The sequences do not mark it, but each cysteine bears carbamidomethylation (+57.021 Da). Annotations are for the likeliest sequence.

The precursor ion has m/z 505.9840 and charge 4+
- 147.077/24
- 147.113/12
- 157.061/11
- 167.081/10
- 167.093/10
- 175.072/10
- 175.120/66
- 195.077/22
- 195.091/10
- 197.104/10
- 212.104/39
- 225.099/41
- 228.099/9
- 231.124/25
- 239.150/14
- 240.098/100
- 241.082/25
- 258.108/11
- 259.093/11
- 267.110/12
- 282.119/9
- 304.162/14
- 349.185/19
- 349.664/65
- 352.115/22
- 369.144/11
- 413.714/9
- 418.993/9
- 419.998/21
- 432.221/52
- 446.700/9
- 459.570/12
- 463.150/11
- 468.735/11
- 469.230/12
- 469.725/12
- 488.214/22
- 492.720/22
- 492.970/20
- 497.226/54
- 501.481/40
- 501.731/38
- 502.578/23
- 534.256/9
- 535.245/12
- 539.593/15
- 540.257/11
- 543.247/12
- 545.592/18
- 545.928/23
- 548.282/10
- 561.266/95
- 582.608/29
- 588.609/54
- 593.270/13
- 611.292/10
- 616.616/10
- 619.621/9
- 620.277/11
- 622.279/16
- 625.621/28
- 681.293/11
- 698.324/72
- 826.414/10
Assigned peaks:
y1 +R 175.120
y2 +E 304.162
y3 +Q 432.221
y4 +E 561.266
y5 +H 698.324
y5++ 349.664
y6 +K 826.414
y6++ 413.714
y10+++ 459.570
y11+++ +E 502.578
y12+++ +E 545.592
y13+++ +E 588.609
b2 +EQ 258.108
y4-H2O 543.247
y5-NH3 681.293
y7-H2O++ 468.735
y7-NH3++ 469.230
b2-H2O 240.098
b2-NH3 241.082
b3-H2O 369.144
prec-H2O++++ 501.481
prec-NH3++++ 501.731
int(EE) 259.093
int(HE) 267.110
y12+++ isotope 545.928
First choice: EQEEERHEQKHEQER, 99%
Mods: none
Calculated monoisotopic mass: 2019.8995 Da
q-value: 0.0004
From protein: Trichohyalin (TCHH, Q07283)
Location: 428-442
Measured neutral mass: 2019.907 Da
Order not fixed by the main ion series: E1-Q2, R6-Q9

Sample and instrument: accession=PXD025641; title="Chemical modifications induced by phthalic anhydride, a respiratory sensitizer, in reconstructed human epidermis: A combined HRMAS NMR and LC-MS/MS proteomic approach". The specimen is from Homo sapiens. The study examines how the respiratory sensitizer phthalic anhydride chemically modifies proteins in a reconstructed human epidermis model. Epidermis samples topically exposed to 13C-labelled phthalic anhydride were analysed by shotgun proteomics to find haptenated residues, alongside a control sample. Sample conditions: material: reconstructed human epidermis; treatment: phthalic anhydride (13C). Enzymatic digestion was performed using trypsin. Acquisition instrument: Q Exactive HF.